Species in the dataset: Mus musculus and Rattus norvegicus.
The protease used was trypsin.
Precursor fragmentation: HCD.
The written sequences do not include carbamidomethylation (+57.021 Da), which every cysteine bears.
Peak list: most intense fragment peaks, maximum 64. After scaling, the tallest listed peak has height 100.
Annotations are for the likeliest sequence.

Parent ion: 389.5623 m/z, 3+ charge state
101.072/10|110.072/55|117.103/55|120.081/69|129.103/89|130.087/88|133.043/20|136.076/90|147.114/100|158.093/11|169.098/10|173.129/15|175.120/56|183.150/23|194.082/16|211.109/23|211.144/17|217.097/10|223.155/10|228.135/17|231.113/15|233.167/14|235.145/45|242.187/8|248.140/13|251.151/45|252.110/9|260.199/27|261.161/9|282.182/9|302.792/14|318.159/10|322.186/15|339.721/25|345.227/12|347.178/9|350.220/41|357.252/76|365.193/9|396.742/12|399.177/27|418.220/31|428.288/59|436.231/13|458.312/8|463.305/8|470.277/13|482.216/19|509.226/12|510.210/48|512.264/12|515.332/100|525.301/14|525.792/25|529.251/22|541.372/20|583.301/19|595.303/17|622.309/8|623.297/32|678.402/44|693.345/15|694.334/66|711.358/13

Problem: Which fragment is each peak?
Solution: {"101.072": "immonium Q", "110.072": "immonium H", "120.081": "immonium F", "129.103": "y1-H2O", "130.087": "y1-NH3", "147.114": "y1", "211.109": "b2-NH3", "228.135": "b2", "242.187": "y2-H2O", "260.199": "y2", "282.182": "int(IAP)", "322.186": "int(HIA)", "339.721": "y6^2", "357.252": "y3", "365.193": "int(NHI)", "396.742": "y7^2", "399.177": "int(FNH)", "428.288": "y4", "436.231": "int(NHIA)", "470.277": "y8^2", "512.264": "int(FNHI)", "525.792": "y9-NH3^2", "541.372": "y5"}

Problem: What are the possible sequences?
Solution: VQFNHIAPLK - 99%
Another precursor seems to contribute: VYGLIGR/2 at m/z 389.24, with y1 175.120, y3 345.227, y4 458.312, y5 515.332, y6 678.402